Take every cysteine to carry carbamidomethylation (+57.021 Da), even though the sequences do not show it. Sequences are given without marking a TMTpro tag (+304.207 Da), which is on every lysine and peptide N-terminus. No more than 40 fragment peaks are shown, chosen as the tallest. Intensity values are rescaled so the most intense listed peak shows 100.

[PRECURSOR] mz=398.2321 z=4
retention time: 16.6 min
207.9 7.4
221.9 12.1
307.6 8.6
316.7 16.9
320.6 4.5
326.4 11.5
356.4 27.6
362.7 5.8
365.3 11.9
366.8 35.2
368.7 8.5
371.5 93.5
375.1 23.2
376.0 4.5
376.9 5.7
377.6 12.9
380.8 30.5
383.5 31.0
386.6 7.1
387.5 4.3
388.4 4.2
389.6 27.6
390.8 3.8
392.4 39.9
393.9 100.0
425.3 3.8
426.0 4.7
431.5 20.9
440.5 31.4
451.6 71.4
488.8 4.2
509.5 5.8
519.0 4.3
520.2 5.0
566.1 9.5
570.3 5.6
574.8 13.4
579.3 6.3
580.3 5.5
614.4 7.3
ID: HNVHSPYK
How sure: very likely
Modified residues: only the fixed ones
Formula: C60[13C]14H114N16[15N]4O18
Calculated monoisotopic mass: 1588.8971 Da
Mass error: +1.4 ppm
Bonds covered: 4 of 7
Protein match: Chromosome alignment-maintaining phosphoprotein 1 (CHAMP1, Q96JM3)
Position in protein: 732-739
Observed mass: 1588.899 Da
Residues the ladder does not order: N2-S5
Fragment assignments: y2+ +YK 614.4; y2++ 307.6; y3++ +P 356.4; y7++ 574.8; b1++ +H 221.9; b5++ 440.5; b6++ +P 488.8; b6+++ 326.4; b7++ +Y 570.3; b7+++ 380.8; b5-H2O++ 431.5; precursor-H2O++++ 393.9

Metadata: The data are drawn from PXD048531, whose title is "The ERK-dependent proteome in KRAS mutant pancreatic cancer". Sample from Homo sapiens. The peptides come from proteins digested with trypsin. Setup: Orbitrap Fusion Lumos, CID. Low-resolution MS/MS; allow 0.5 m/z on fragment masses.